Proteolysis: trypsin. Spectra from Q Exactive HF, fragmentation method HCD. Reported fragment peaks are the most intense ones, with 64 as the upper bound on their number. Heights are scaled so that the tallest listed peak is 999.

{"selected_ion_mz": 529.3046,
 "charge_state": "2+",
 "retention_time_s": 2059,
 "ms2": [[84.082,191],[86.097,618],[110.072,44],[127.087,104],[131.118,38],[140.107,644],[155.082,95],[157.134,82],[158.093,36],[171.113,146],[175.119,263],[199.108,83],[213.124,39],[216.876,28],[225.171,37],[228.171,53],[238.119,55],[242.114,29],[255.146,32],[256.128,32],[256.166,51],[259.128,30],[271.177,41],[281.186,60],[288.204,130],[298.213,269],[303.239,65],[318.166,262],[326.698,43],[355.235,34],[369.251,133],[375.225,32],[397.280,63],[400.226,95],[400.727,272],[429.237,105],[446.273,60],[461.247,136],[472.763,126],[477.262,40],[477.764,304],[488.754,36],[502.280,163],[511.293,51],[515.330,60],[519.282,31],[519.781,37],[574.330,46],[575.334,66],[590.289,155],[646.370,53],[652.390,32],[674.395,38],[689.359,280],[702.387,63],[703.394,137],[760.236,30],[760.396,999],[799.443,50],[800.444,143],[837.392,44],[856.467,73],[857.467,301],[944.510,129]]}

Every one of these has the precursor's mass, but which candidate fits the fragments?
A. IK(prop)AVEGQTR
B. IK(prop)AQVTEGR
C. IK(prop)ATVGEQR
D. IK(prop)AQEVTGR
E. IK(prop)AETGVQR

Selected: A, IK(prop)AVEGQTR. A count of matched b and y ions gives 9 for A, 7 for B, 7 for C, 7 for D and 7 for E.

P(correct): 0.90
Ion assignments:
* 175.119 = y1
* 461.247 = y4
* 590.289 = y5
* 689.359 = y6
* 760.396 = y7
* 944.510 = y8
* 472.763 = y8^2+
* 298.213 = b2
* 369.251 = b3
* 158.093 = y1-NH3
* 281.186 = b2-NH3
* 355.235 = int. K(prop)AV
* 86.097 = imm L/I